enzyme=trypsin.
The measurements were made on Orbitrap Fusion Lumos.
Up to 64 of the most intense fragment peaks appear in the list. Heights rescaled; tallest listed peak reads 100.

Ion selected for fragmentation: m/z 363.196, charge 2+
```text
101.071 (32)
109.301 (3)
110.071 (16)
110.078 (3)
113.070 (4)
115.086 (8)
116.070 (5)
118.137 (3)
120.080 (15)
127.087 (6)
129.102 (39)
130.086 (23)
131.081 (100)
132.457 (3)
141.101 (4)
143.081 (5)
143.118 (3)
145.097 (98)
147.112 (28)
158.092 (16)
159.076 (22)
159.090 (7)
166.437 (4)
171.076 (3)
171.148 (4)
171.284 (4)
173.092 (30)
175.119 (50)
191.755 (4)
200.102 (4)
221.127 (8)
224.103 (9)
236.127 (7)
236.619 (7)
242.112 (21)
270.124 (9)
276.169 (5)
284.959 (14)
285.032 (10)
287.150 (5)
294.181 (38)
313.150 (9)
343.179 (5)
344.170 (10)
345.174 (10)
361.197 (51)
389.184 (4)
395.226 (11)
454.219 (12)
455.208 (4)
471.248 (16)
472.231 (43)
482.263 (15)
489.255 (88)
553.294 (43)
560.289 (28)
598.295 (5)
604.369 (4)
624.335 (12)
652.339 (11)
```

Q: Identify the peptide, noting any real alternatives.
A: TAASTFK [high]

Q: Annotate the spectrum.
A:
a2	145.097
y5	553.294
y1-H2O	129.102
y2	294.181
b2	173.092
y1	147.112
y1-NH3	130.086
y4	482.263
Imm-F	120.080
y6	624.335
y3	395.226
b4-H2O	313.150
y2-H2O	276.169

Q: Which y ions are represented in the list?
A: y1, y2, y3, y4, y5 and y6.